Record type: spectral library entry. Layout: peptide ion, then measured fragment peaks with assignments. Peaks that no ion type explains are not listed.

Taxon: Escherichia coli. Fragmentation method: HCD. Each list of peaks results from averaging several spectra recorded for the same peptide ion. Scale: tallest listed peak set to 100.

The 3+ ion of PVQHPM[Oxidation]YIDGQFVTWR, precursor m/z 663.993
158.093	24.1 y1-NH3
159.092	22.5 imm. W
169.133	33.5 a2
175.119	100.0 y1
197.129	22.0 b2
325.188	20.0 b3
348.193	15.7 internal-FVT
353.672	27.5 b6²⁺
462.246	70.7 b4
561.318	40.2 y4
708.385	47.3 y5
869.398	17.8 b7
893.464	27.5 y7
1008.492	54.0 y8
Assignment confidence: confident

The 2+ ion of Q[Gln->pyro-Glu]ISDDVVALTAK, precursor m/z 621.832
185.128	11.3 internal-AL
187.144	25.1 internal-LT-CO
197.128	100.0 a2
201.123	15.4 y2-NH3
203.066	24.4 internal-SD
215.139	13.8 internal-LT
218.150	18.8 y2
225.123	16.2 b2
300.082	16.3 internal-SDD-H2O
312.155	23.8 b3
318.093	82.5 internal-SDD
319.198	51.1 y3
417.163	9.5 internal-SDDV
432.281	20.9 y4
503.319	70.2 y5
524.197	10.3 b5-H2O
542.208	53.0 b5
602.386	99.8 y6
641.275	18.7 b6
701.457	24.7 y7
816.481	23.3 y8
Assignment confidence: confident

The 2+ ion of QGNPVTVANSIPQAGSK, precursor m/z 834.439
129.102	2.3 y1-H2O
130.086	1.0 y1-NH3
147.113	2.3 y1
168.077	5.5 b2-H2O
169.061	9.0 b2-NH3
169.133	12.5 internal-PV-CO
172.071	1.3 internal-GN
186.087	18.9 b2
197.128	5.3 internal-PV
212.102	1.4 internal-NP
226.118	5.2 internal-PQ
234.145	2.3 y2
282.119	8.6 b3-H2O
283.103	19.7 b3-NH3
291.166	8.4 y3
297.155	4.6 internal-PQA
300.130	26.4 b3
311.171	2.7 internal-NPV
354.177	5.6 internal-PQAG
362.203	11.5 y4
368.192	2.7 internal-GNPV
380.156	10.2 b4-NH3
397.182	2.8 b4
397.244	2.3 internal-PVTV
441.209	2.1 internal-PQAGS
468.253	1.6 a5
468.284	1.4 internal-PVTVA
473.235	1.7 y5-NH3
478.240	3.0 b5-H2O
479.224	9.9 b5-NH3
490.261	1.7 y5
496.251	4.3 b5
569.304	6.2 y6-H2O
579.288	3.1 b6-H2O
580.272	5.7 b6-NH3
587.314	100.0 y6
597.298	2.1 b6
678.356	3.5 b7-H2O
679.345	2.0 b7-NH3
696.366	2.0 b7
700.398	5.6 y7
750.380	1.4 b8-NH3
787.430	6.6 y8
825.432	2.5 precursor-H2O²⁺
901.472	12.5 y9
950.469	1.6 b10-H2O
955.484	2.0 y10-NH3
972.510	29.7 y10
1063.551	2.6 b11-H2O
1071.578	11.9 y11
1155.603	1.6 y12-NH3
1172.626	22.4 y12
1271.693	2.5 y13
1368.747	14.9 y14
Assignment confidence: confident

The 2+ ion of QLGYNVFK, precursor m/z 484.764
101.071	31.8 a1
101.108	3.3 imm. K
120.081	97.3 imm. F
129.102	73.2 y1-H2O
130.086	52.8 y1-NH3
136.076	100.0 imm. Y
147.113	85.0 y1
186.124	18.2 internal-NV-CO
193.097	52.4 internal-GY-CO
214.119	13.6 internal-NV
214.155	47.0 a2
221.092	18.3 internal-GY
224.139	19.4 b2-H2O
225.123	31.3 b2-NH3
242.150	9.3 b2
276.170	12.7 y2-H2O
278.113	13.9 internal-YN
281.161	7.0 b3-H2O
294.181	83.9 y2
335.135	48.8 internal-GYN
361.188	4.8 internal-NVF
377.186	3.9 internal-YNV
393.249	17.5 y3
434.203	17.8 internal-GYNV
444.224	11.4 b4-H2O
445.209	4.1 b4-NH3
475.758	38.3 precursor-H2O²⁺
490.266	9.8 y4-NH3
507.292	38.5 y4
558.267	64.9 b5-H2O
559.262	14.1 b5-H2O M+1
657.335	34.6 b6-H2O
658.328	13.3 b6-H2O M+1
670.356	10.4 y5
710.352	7.4 y6-NH3
727.376	74.3 y6
Assignment confidence: confident

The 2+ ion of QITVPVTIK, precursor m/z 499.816
129.102	31.5 y1-H2O
130.087	23.4 y1-NH3
147.113	37.8 y1
214.155	36.9 a2
224.140	13.7 b2-H2O
225.123	7.3 b2-NH3
242.151	5.2 b2
260.197	14.1 y2
279.187	6.2 y5²⁺
325.188	12.5 b3-H2O
326.170	21.8 b3-NH3
343.193	3.2 b3
361.246	31.8 y3
424.255	17.8 b4-H2O
460.315	3.7 y4
490.812	7.9 precursor-H2O²⁺
539.356	8.1 y5-H2O
557.366	100.0 y5
620.369	8.5 b6-H2O
656.432	10.0 y6
721.424	5.7 b7-H2O
757.483	21.4 y7
Assignment confidence: confident

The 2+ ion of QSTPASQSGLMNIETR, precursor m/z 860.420
141.102	15.9 internal-PA-CO
169.097	22.4 internal-PA
175.119	28.1 y1
188.103	5.4 a2
198.087	24.3 b2-H2O
199.071	13.8 b2-NH3
216.098	54.6 b2
238.118	4.8 internal-PAS-H2O
256.129	15.6 internal-PAS
276.166	33.9 y2
299.135	32.9 b3-H2O
317.145	26.0 b3
384.187	15.0 internal-PASQ
397.171	16.9 b4-NH3
405.209	25.8 y3
468.208	13.7 b5-NH3
518.293	10.6 y4
632.337	24.6 y5
702.350	29.4 y13²⁺
763.375	31.4 y6
851.412	36.8 precursor-H2O²⁺
876.458	10.0 y7
933.482	50.9 y8
1020.513	74.0 y9
1131.547	7.8 y10-NH3
1148.573	30.5 y10
1235.606	59.8 y11
1306.641	16.9 y12
1403.695	100.0 y13
1504.735	9.3 y14
Assignment confidence: confident